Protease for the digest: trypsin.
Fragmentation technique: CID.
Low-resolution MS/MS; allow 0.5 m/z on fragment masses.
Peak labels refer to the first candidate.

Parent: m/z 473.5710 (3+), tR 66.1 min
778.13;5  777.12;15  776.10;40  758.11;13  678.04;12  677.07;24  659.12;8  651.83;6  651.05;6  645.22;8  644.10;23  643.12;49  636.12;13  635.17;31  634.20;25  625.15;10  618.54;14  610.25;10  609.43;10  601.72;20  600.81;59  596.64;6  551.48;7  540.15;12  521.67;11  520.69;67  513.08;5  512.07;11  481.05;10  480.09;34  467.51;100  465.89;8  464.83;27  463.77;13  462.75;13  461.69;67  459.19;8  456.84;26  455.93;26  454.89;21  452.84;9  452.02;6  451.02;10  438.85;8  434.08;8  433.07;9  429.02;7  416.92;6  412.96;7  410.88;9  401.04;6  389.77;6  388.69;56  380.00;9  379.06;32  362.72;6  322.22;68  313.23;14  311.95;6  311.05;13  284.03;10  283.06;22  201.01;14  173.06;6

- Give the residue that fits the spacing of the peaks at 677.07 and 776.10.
  The separation is 99.03, consistent with valine (V) at residue mass 99.07.

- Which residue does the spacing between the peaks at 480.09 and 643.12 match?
  It works out to 163.03, which fits tyrosine (Y) (residue mass 163.06).

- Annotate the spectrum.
  467.51 [precursor-H2O 3+], 322.22 [y2 or y5 2+], 520.69 [b9 2+], 388.69 [b7 2+], 643.12 [y5], 776.10 [b7], 480.09 [y4], 379.06 [y3], 677.07 [b6], 644.10 [y5 iso1], 777.12 [b7 iso1], 201.01 [b2], 678.04 [b6 iso1], 625.15 [y5-H2O], 481.05 [y4 iso1], 380.00 [y3 iso1], 659.12 [b6-H2O], 173.06 [a2], 362.72 [y6-H2O 2+]

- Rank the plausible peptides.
  VTVDDFVYTGFR, high

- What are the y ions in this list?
  y3, y4 and y5.

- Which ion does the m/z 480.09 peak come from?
  m/z 480.09 is y4: the last 4 residues (TGFR), charge 1+.

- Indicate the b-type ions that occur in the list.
  b2, b6, b7 and b9.

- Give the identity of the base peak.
  The ion at m/z 467.51 is precursor-H2O 3+, corresponding to the whole peptide after loss of water.